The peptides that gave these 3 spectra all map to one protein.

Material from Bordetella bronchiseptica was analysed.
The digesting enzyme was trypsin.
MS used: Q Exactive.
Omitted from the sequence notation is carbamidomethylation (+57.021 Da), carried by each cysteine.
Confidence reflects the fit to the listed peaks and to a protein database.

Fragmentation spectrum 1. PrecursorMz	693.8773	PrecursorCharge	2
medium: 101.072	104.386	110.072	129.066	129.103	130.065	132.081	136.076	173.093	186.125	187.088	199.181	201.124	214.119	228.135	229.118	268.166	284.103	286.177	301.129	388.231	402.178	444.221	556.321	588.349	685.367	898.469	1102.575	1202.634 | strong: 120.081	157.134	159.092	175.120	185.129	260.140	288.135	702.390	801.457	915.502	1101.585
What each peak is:
a(2) 157.134
immonium W 159.092
int(AT) 173.093
y(1) 175.120
b(2) 185.129
int(NV-CO) 186.125
int(SL) 201.124
int(NV) 214.119
int(LN) 228.135
int(TW-CO) 260.140
b(3)-H2O 268.166
b(3) 286.177
int(TW) 288.135
int(WN) 301.129
y(3) 388.231
int(TWN) 402.178
y(5) 588.349
b(6) 685.367
y(6) 702.390
y(7) 801.457
y(8)-NH3 898.469
y(8) 915.502
y(9) 1101.585
y(10) 1202.634
Top hit: LATWNVNSLNVR - firm, 99%

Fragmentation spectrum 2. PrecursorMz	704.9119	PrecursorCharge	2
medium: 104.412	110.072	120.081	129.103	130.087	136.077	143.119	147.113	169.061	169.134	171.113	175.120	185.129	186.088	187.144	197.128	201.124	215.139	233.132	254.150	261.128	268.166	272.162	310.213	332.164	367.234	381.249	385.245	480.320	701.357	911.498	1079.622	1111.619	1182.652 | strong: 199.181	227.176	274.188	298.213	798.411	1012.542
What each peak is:
int(AV-CO) 143.119
int(AV) 171.113
y(1) 175.120
int(LA) 185.129
int(TL-CO) 187.144
int(TL-H2O) 197.128
a(2) 199.181
int(VT) 201.124
int(TL) 215.139
b(2) 227.176
int(AVT-H2O) 254.150
int(AVT) 272.162
y(2) 274.188
b(3) 298.213
int(LAVT) 385.245
b(5)-H2O 480.320
y(7) 701.357
y(8) 798.411
y(9) 911.498
y(10) 1012.542
y(11) 1111.619
y(12) 1182.652
Top hit: ILAVTLPSPAGDVR - firm, 99%

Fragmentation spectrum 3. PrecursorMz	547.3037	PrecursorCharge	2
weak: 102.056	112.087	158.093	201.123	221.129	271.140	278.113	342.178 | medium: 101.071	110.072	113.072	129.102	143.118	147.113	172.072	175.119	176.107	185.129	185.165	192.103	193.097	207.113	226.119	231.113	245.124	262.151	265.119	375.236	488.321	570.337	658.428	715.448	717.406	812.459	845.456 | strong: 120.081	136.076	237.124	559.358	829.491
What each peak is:
immonium R-NH3 112.087
immonium Y 136.076
y(1)-NH3 158.093
int(NG) 172.072
y(1) 175.119
int(AI) 185.129
int(IS) 201.123
a(2) 237.124
y(2)-NH3 245.124
y(2) 262.151
b(2) 265.119
int(NGV) 271.140
int(YN) 278.113
int(NGVA) 342.178
y(3) 375.236
y(4) 488.321
y(5) 559.358
y(6) 658.428
y(7) 715.448
y(8)-NH3 812.459
y(8) 829.491
Top hit: TYNGVAIISR - firm, 99%

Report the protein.
Exodeoxyribonuclease III (xth_1, A0ABR4REZ5).

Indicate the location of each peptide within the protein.
LATWNVNSLNVR (3-14), TYNGVAIISR (61-70), ILAVTLPSPAGDVR (90-103).

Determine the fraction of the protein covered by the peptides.
Residues covered: 36; residues in the protein: 260; coverage: 14%.